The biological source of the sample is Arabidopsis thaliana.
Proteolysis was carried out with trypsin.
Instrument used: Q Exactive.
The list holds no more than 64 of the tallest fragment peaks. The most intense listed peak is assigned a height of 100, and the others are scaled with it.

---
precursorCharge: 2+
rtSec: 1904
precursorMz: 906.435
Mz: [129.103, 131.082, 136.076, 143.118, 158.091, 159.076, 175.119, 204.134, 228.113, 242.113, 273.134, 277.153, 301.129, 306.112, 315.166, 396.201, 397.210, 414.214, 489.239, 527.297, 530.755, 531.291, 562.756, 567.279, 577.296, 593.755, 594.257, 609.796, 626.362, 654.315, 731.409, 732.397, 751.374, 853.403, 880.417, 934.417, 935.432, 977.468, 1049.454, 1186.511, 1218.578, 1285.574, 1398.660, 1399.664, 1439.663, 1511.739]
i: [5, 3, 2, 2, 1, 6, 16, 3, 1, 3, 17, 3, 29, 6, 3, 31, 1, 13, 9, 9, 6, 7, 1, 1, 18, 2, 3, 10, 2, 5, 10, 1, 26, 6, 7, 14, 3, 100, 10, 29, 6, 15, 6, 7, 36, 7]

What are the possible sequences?
- HYLLVHDNQDATTER, 99%

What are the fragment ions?
175.12	y1
577.30	y5
934.42	y8
1049.45	y9
1186.51	y10
593.76	y10++
1285.57	y11
1398.66	y12
1511.74	y13
301.13	b2
414.21	b3
527.30	b4
626.36	b5
158.09	y1-NH3
489.24	y4-NH3
396.20	b3-H2O
273.13	a2
277.15	YL internal
136.08	Imm-Y
1399.66	y12 isotope

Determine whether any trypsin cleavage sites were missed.
No missed sites.

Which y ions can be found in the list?
y1, y5, y8, y9, y10, y11, y12 and y13.

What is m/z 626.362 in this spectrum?
The peak at m/z 626.362 is the ion b5, which here means the first 5 residues (HYLLV), charge 1+.

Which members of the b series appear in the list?
b2, b3, b4 and b5.